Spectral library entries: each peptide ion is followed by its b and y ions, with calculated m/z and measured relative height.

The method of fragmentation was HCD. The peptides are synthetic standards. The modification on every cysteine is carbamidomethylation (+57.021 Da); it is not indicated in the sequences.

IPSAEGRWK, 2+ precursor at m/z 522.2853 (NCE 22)
211.144 6 b2
298.176 2 b3
369.213 1 b4
417.217 7 y7^2
449.233 1 b8^2
465.743 100 y8^2
498.256 2 b5
546.315 3 y4
675.357 3 y5
746.394 2 y6
833.426 12 y7
930.479 5 y8

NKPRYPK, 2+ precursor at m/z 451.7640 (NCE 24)
147.113 2 y1
243.145 9 b2
244.166 3 y2
330.695 1 y5^2
378.711 1 b6^2
394.742 6 y6^2
659.362 2 b5
660.383 100 y5

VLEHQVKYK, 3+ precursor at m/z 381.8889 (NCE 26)
147.113 22 y1
213.160 11 b2
310.176 9 y2
401.732 42 y6^2
438.271 7 y3
466.253 52 y7^2
522.795 100 y8^2
537.340 6 y4
607.320 5 b5
665.398 15 y5
802.457 9 y6

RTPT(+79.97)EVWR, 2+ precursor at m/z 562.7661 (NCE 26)
175.119 77 y1
258.156 100 b2
361.198 66 y2
434.192 8 y6^2
460.267 41 y3
536.223 11 b4
589.309 92 y4
665.265 10 b5
764.334 39 b6
867.376 40 y6
950.413 20 b7

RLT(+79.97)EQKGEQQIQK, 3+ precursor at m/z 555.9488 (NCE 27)
147.113 43 y1
270.192 48 b2
275.171 21 y2
388.255 10 y3
415.722 10 y7^2
451.206 7 b3
479.769 21 y8^2
511.737 12 b8^2
516.314 13 y4
543.799 34 y9^2
575.766 13 b9^2
580.249 19 b4
608.320 45 y10^2
639.796 36 b10^2
644.373 22 y5
696.338 32 b11^2
708.308 40 b5
760.367 28 b12^2
773.415 17 y6
830.437 100 y7
836.403 9 b6
958.532 7 y8

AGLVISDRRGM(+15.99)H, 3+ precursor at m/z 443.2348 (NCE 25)
129.066 8 b2
156.077 7 y1
242.150 18 b3
336.672 16 y5^2
341.218 5 b4
437.701 11 y7^2
494.243 72 y8^2
543.777 100 y9^2
586.814 5 b11^2
600.319 38 y10^2
628.830 79 y11^2

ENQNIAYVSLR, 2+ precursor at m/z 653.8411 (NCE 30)
175.119 7 y1
244.093 8 b2
288.203 3 y2
372.151 4 b3
375.235 21 y3
474.303 19 y4
486.194 6 b4
599.278 4 b5
637.367 42 y5
708.404 100 y6
821.488 25 y7
932.447 5 b8
935.531 28 y8
1063.589 9 y9

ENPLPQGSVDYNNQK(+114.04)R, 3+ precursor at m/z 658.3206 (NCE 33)
175.119 6 y1
244.093 28 b2
341.146 9 b3
387.204 2 y5^2
417.257 8 y2
454.230 3 b4
468.736 2 y6^2
545.315 7 y3
647.810 2 y10^2
659.358 13 y4
711.840 2 y11^2
760.366 100 y12^2
773.401 16 y5
816.908 5 y13^2
865.434 4 y14^2
936.465 22 y6
1051.492 26 y7
1150.560 11 y8
1237.592 7 y9
1294.613 34 y10
1422.672 2 y11
1519.725 4 y12